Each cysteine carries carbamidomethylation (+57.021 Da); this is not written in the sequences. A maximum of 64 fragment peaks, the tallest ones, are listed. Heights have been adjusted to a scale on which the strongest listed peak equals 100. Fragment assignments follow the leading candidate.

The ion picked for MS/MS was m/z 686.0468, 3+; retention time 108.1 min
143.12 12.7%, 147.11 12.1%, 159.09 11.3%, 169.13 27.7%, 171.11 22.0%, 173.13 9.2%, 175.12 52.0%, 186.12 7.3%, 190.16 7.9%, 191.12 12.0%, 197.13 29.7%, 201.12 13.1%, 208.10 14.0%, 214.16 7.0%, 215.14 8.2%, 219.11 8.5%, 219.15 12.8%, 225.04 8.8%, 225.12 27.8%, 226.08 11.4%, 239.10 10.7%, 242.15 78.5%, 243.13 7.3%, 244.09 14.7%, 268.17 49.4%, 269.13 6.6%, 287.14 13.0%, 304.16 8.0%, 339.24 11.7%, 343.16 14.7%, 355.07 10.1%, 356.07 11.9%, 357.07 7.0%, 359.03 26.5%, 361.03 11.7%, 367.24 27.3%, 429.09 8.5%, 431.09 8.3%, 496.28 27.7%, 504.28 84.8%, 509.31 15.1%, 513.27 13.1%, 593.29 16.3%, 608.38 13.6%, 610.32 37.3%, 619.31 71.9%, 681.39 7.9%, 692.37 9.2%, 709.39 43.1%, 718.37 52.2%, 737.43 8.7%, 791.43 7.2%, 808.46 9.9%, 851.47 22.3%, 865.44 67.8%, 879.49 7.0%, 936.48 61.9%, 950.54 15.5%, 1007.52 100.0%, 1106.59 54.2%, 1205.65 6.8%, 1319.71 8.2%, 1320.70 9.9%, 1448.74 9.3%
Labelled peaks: 143.12 = int VA-CO; 169.13 = int PV-CO; 171.11 = int VA; 173.13 = int SI-CO; 175.12 = y1; 191.12 = int AF-CO; 197.13 = int PV; 201.12 = int SI; 214.16 = a2; 215.14 = int IE-CO; 219.11 = int AF; 225.12 = b2-NH3; 226.08 = int EN-H2O; 242.15 = b2; 243.13 = int IE; 244.09 = int EN; 268.17 = int PVA; 287.14 = y2-NH3; 304.16 = y2; 343.16 = int VEN; 367.24 = int PVAV; 496.28 = int PVAVE; 504.28 = y4; 509.31 = b5; 608.38 = b6; 610.32 = int PVAVEN; 619.31 = y5; 718.37 = y6; 737.43 = b7; 851.47 = b8; 865.44 = y7; 936.48 = y8; 950.54 = b9; 1007.52 = y9; 1106.59 = y10; 1205.65 = y11; 1319.71 = y12; 1320.70 = y12 13C; 1448.74 = y13
Peptide call: LQPVAVENVVAAFVDSIER [0.99]
Modified residues: none
Formula: C92H150N24O29
Error: +9.0 ppm
Share of listed intensity explained: 79%
Bond coverage: 14 of 18
Neutral mass: 2055.119 Da

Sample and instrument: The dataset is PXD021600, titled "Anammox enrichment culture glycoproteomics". The study's record names Candidatus Kuenenia stuttgartensis and Candidatus Brocadia sapporoensis. Sample conditions: material: enrichment culture biomass. Proteins were proteolysed with trypsin. Instrument: Q Exactive, HCD.